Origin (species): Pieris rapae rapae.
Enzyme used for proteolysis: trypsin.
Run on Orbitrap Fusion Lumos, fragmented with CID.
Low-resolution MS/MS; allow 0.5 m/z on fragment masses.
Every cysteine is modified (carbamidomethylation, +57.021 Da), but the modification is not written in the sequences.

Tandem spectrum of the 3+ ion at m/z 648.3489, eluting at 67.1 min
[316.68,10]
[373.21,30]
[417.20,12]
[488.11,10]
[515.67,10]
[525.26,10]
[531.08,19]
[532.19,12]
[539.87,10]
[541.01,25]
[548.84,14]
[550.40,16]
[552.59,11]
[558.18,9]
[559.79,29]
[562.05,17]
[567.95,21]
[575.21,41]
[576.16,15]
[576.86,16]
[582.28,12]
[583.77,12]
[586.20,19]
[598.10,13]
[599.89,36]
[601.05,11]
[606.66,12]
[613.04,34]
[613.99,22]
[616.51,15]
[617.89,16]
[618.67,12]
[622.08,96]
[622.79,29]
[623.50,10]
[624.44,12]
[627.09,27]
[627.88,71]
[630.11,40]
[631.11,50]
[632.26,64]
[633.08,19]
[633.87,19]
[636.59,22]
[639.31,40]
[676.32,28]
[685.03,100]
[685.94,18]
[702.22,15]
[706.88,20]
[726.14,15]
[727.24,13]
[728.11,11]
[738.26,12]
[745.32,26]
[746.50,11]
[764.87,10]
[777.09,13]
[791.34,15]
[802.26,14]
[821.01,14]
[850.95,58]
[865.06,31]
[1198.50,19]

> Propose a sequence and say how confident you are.
VDFNVPLKEGVITNNQR
Estimated probability: 0.99

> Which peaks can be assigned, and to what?
* 316.68 = y5(2+)
* 373.21 = y6(2+)
* 417.20 = y3
* 515.67 = y9(2+)
* 531.08 = y4
* 550.40 = b10(2+)
* 558.18 = b5-NH3
* 575.21 = b5
* 576.16 = b5 iso1
* 599.89 = b11(2+)
* 632.26 = y5
* 633.08 = y5 iso1
* 636.59 = y11(2+)
* 685.03 = y12(2+)
* 706.88 = b13(2+)
* 745.32 = y6
* 746.50 = y6 iso1
* 791.34 = y14(2+)
* 821.01 = b15(2+)
* 865.06 = y15(2+)
* 1198.50 = b11

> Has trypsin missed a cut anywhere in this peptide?
1: after K8.

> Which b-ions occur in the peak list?
b5, b10, b11, b13 and b15.

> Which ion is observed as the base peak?
m/z 685.03 is due to y12(2+), that is, the last 12 residues (PLKEGVITNNQR), charge 2+.